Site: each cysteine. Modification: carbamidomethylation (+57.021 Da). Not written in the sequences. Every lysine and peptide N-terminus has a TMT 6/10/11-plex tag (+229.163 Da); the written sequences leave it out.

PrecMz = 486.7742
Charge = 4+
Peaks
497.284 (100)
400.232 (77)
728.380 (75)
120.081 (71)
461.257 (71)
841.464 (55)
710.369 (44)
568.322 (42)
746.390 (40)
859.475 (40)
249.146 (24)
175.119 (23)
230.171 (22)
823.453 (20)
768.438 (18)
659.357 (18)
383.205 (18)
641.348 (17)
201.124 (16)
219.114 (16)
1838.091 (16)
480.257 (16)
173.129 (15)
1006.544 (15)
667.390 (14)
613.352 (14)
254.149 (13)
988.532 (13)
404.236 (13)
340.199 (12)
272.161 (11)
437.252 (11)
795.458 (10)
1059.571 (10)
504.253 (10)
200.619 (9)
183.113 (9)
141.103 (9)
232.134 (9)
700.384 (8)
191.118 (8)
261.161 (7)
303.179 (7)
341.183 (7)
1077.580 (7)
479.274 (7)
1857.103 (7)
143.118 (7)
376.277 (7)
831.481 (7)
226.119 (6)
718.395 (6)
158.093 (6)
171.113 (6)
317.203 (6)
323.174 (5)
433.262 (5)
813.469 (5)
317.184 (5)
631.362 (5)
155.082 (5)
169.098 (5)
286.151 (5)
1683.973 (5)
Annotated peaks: 175.119 [y1 +R], 303.179 [y3 +GA], 400.232 [y4 +P], 200.619 [y4++], 497.284 [y5 +P], 249.146 [y5++], 568.322 [y6 +A], 667.390 [y7 +V], 768.438 [y8 +T], 317.203 [b1 +S], 404.236 [b2 +S], 461.257 [b3 +G], 659.357 [b5 +PT], 746.390 [b6 +S], 859.475 [b7 +L], 1006.544 [b8 +F], 1077.580 [b9 +A], 158.093 [y1-NH3], 286.151 [y3-NH3], 383.205 [y4-NH3], 480.257 [y5-NH3], 641.348 [b5-H2O], 728.380 [b6-H2O], 841.464 [b7-H2O], 988.532 [b8-H2O], 1059.571 [b9-H2O], 433.262 [a3], 631.362 [a5], 718.395 [a6], 831.481 [a7], 141.103 [int AP-CO], 143.118 [int AV-CO], 155.082 [int GP], 169.098 [int AP], 171.113 [int AV], 173.129 [int SL-CO], 183.113 [int SL-H2O], 191.118 [int FA-CO], 201.124 [int SL], 219.114 [int FA], 226.119 [int PGA], 254.149 [int AVT-H2O], 261.161 [int LF], 272.161 [int AVT], 323.174 [int APPG], 120.081 [Imm-F], 230.171 [tag ion]
Top candidate: SSGPTSLFAVTVAPPGAR (0.99)
Modified residues: only the fixed ones
Molecular formula: C84[13C]4H143N22[15N]O26
Error: -0.1 ppm
Intensity explained: 84%
Cleavages seen: 15 of 17
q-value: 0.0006
Species: Homo sapiens
Measured neutral mass: 1943.068 Da
Order taken from the database: P4-T5, G16-A17

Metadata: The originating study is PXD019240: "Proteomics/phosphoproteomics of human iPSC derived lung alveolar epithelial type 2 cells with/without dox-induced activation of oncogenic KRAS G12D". The sample was sourced from Homo sapiens. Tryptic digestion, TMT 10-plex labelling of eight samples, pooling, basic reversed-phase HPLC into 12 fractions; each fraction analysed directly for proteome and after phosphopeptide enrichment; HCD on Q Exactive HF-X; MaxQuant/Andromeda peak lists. Digestion enzyme: trypsin. Instrument | Q Exactive HF-X. Fragment peaks have been charge-reduced to 1+ wherever their charge could be determined.